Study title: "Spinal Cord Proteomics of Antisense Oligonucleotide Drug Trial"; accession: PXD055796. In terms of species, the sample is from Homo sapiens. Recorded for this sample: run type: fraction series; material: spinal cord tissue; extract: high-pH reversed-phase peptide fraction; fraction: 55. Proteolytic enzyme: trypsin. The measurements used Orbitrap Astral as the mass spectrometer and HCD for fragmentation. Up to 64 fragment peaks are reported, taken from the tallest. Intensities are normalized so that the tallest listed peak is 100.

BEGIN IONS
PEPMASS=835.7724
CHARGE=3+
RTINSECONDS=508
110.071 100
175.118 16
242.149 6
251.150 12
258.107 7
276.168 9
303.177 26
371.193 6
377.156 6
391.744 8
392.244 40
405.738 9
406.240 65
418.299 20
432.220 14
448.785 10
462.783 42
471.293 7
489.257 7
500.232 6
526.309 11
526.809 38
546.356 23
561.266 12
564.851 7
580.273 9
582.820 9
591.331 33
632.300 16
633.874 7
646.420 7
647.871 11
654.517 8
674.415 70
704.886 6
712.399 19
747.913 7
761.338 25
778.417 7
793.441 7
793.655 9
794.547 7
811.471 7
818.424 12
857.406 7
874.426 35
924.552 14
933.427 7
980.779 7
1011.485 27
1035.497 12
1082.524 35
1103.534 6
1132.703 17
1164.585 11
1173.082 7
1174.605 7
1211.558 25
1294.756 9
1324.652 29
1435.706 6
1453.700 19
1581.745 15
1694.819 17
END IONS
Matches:
1. (tmtpro)-LQQHIQELEAHLEAEEGAR, 0.99
Monoisotopic mass: 2504.2944 Da | Explained intensity: 77% | Bond coverage: 17 of 18 | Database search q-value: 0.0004 | Source protein: Myosin-14 (MYH14, Q7Z406) | Taxon: Homo sapiens | Neutral mass: 2504.295 Da | Order not shown by the fragments: G17-A18
Peaks accounted for: 110.071 -> H immonium, 175.118 -> y1, 242.149 -> IQ internal, 251.150 -> HI internal, 258.107 -> QE internal, 303.177 -> y3, 371.193 -> IQE internal, 406.240 -> b4^2, 418.299 -> b1, 432.220 -> y4, 462.783 -> b5^2, 500.232 -> QELE internal, 526.809 -> b6^2, 546.356 -> b2, 561.266 -> y5, 582.820 -> b7-17^2, 591.331 -> b7^2, 632.300 -> y6, 646.420 -> a3, 647.871 -> b8^2, 674.415 -> b3, 712.399 -> b9^2, 747.913 -> b10^2, 761.338 -> y7, 811.471 -> b4, 857.406 -> y8-17, 874.426 -> y8, 924.552 -> b5, 1011.485 -> y9, 1035.497 -> y18-18^2, 1082.524 -> y10, 1211.558 -> y11, 1294.756 -> b8, 1324.652 -> y12, 1453.700 -> y13, 1581.745 -> y14, 1694.819 -> y15